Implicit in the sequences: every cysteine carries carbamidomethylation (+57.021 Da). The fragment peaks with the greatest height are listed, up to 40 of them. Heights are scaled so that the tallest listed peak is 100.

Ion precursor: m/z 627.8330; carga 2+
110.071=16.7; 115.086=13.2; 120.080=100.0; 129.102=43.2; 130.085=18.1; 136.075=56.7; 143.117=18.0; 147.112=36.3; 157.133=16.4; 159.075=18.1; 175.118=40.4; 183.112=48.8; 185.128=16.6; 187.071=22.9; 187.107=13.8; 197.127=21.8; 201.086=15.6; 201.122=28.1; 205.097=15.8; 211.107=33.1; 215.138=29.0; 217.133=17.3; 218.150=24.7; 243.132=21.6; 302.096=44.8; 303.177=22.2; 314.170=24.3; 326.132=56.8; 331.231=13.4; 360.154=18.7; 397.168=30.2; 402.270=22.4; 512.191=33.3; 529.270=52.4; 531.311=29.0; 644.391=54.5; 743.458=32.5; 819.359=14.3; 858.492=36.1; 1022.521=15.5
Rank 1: (-17.03)-QVDADVLEALAK
Confidence: almost certain, 99%
Competing matches: none in contention
Modifications: cyclisation to pyroglutamate on the N-terminus
Share of listed intensity explained: 63%
Precursor neutral mass: 1253.651 Da
Ion assignments: {"y1": 147.11, "y2": 218.15, "y3": 331.23, "y4": 402.27, "y5": 531.31, "y6": 644.39, "y7": 743.46, "y8": 858.49, "b2": 211.11, "b3": 326.13, "b4": 397.17, "b5": 512.19, "y1-H2O": 129.10, "y1-NH3": 130.09, "y2-NH3": 201.12, "a2": 183.11, "AL-CO internal": 157.13, "DA-CO internal": 159.08, "AL internal": 185.13, "DA internal": 187.07, "EA internal": 201.09, "LE-CO internal": 215.14, "LE internal": 243.13, "DAD internal": 302.10, "LEA internal": 314.17}

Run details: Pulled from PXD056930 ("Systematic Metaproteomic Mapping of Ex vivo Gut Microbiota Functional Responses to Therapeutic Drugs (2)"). Cleaved with trypsin. Recorded with HCD fragmentation (instrument: Orbitrap Exploris 480).